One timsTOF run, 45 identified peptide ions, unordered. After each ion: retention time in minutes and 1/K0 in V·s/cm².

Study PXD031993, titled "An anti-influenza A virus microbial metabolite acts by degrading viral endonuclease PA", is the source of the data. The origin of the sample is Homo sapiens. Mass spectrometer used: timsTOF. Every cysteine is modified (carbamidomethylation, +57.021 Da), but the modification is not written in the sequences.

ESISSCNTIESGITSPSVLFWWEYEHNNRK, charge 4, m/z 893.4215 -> 1/K0 1.064, RT 77.5 min
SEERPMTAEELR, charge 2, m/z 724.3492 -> 1/K0 1.002, RT 17.7 min
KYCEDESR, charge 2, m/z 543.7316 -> 1/K0 0.874, RT 6.6 min
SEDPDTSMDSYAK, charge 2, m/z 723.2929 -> 1/K0 0.990, RT 20.8 min
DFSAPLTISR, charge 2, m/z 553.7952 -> 1/K0 0.872, RT 50.2 min
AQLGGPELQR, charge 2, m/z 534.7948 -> 1/K0 0.893, RT 22.4 min
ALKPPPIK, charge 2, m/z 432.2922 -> 1/K0 0.867, RT 18.0 min
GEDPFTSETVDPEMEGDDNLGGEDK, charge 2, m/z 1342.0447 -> 1/K0 1.324, RT 54.4 min
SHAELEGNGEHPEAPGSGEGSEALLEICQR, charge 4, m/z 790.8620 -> 1/K0 1.063, RT 45.7 min
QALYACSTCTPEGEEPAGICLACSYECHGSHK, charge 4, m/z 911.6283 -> 1/K0 1.087, RT 46.5 min
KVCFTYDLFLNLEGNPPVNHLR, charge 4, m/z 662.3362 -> 1/K0 0.870, RT 76.3 min
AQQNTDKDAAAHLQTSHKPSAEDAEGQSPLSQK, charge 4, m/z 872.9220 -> 1/K0 1.009, RT 17.0 min
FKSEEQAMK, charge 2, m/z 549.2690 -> 1/K0 0.894, RT 7.8 min
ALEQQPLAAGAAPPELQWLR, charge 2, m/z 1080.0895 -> 1/K0 1.237, RT 77.7 min
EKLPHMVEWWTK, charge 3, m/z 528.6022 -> 1/K0 0.796, RT 51.1 min
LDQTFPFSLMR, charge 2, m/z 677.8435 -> 1/K0 0.971, RT 79.2 min
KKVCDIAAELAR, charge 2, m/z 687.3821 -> 1/K0 0.978, RT 27.2 min
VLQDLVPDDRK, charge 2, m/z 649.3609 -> 1/K0 0.975, RT 30.6 min
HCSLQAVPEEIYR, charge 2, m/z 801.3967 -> 1/K0 1.052, RT 37.8 min
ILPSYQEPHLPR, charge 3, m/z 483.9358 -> 1/K0 0.833, RT 38.9 min
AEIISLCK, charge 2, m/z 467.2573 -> 1/K0 0.824, RT 35.0 min
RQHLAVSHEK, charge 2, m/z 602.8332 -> 1/K0 0.910, RT 6.3 min
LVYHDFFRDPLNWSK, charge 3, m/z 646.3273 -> 1/K0 0.859, RT 66.0 min
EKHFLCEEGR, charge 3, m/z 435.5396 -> 1/K0 0.768, RT 9.7 min
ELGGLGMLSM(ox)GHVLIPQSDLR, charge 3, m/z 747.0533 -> 1/K0 0.939, RT 71.5 min
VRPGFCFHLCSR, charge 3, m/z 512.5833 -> 1/K0 0.863, RT 31.4 min
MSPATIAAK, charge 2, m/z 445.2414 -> 1/K0 0.795, RT 21.7 min
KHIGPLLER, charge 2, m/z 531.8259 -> 1/K0 0.880, RT 14.6 min
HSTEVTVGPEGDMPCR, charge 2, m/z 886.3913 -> 1/K0 1.063, RT 24.7 min
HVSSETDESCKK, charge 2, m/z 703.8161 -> 1/K0 0.967, RT 3.6 min
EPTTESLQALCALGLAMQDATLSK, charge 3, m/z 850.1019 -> 1/K0 1.091, RT 88.4 min
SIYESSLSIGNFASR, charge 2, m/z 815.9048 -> 1/K0 1.063, RT 59.7 min
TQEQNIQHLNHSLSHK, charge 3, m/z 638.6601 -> 1/K0 0.888, RT 10.2 min
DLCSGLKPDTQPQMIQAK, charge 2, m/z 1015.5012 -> 1/K0 1.179, RT 40.0 min
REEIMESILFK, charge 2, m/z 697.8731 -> 1/K0 0.991, RT 57.3 min
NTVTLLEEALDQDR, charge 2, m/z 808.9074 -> 1/K0 1.064, RT 75.7 min
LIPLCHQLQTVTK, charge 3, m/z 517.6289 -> 1/K0 0.777, RT 41.0 min
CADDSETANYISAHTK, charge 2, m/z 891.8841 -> 1/K0 1.136, RT 21.3 min
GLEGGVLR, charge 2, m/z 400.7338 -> 1/K0 0.767, RT 35.9 min
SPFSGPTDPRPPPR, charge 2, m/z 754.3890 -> 1/K0 1.009, RT 23.6 min
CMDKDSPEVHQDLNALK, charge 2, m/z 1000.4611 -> 1/K0 1.170, RT 25.4 min
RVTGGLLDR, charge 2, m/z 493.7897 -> 1/K0 0.869, RT 17.2 min
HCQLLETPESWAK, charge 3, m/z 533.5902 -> 1/K0 0.833, RT 43.3 min
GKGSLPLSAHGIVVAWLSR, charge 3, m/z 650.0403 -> 1/K0 0.863, RT 67.8 min
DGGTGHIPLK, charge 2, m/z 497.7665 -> 1/K0 0.862, RT 15.3 min